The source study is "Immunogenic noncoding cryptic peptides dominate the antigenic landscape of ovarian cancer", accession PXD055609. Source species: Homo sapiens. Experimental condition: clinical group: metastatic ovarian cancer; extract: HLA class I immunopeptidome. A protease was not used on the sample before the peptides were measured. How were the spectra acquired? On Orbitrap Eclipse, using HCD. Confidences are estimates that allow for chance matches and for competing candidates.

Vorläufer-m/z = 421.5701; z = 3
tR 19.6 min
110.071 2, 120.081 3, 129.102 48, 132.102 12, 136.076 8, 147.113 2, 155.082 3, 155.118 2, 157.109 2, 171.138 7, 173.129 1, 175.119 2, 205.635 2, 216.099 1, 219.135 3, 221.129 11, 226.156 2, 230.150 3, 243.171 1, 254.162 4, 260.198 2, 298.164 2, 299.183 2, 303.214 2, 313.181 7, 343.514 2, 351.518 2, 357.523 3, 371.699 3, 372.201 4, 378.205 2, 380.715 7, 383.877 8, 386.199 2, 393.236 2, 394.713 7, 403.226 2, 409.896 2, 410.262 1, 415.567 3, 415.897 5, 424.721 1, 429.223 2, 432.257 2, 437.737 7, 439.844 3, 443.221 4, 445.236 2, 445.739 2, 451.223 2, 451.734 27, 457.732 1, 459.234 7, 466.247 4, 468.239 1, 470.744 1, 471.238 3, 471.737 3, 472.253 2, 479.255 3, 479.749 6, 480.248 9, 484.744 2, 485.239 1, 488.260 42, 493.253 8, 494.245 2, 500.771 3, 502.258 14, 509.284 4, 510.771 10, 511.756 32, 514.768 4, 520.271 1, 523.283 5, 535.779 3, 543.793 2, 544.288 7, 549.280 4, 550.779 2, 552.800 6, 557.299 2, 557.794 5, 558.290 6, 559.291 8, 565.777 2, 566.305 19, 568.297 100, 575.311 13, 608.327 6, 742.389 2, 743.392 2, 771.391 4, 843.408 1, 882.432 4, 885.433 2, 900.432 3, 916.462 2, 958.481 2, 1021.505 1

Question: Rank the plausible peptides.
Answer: {"RPRSQYNTKL": "99%"}

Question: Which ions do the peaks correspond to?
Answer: 132.10 (y1) | 136.08 (immonium Y) | 205.64 (b3++) | 243.17 (y2-NH3) | 254.16 (b2) | 260.20 (y2) | 313.18 (b5++) | 372.20 (internal RSQ) | 386.20 (b6-NH3++) | 393.24 (b3-NH3) | 394.71 (b6++) | 410.26 (b3) | 415.57 (precursor-H2O+++) | 415.90 (precursor-NH3+++) | 443.22 (b7-NH3++) | 451.73 (b7++) | 493.25 (b8-H2O++) | 502.26 (b8++) | 557.30 (b9-H2O++) | 557.79 (b9-NH3++) | 558.29 (b9-NH3++ M+1) | 566.31 (b9++) | 608.33 (b5-NH3) | 771.39 (b6-NH3) | 885.43 (b7-NH3)

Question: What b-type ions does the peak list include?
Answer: b2, b3, b5, b6, b7, b8 and b9.